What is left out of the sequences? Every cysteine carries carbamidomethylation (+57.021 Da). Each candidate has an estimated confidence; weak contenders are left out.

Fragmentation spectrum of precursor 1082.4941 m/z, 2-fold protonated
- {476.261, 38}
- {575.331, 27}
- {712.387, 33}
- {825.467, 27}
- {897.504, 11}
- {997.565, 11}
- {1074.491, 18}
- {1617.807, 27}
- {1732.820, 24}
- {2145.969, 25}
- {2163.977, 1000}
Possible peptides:
  GCDVDSTSSSGNTALHVAVMR: 90%
Modified residues: only the fixed ones
Molecular formula: C85H142N28O34S2
Mass error: +2.4 ppm
Matched intensity: 96%
Backbone bonds with an ion: 7 of 20
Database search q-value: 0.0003
Protein's organism: Mus musculus
Neutral mass: 2162.974 Da
Peak assignments:
- y4, 476.261
- y5, 575.331
- y6, 712.387
- y7, 825.467
- y9, 997.565
- y16, 1617.807
- y17, 1732.820
- parent, 2163.977

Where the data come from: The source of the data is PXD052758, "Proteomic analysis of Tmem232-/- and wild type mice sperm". This one is from Mus musculus. Experimental condition: material: sperm from caudal epididymis; time: 8 weeks old; multiplexed genotypes: Tmem232 knockout and wild type. For digestion, trypsin was used. Acquired on timsTOF Pro. The peak lists were processed by MaxQuant, which moves fragments of known charge to their 1+ m/z.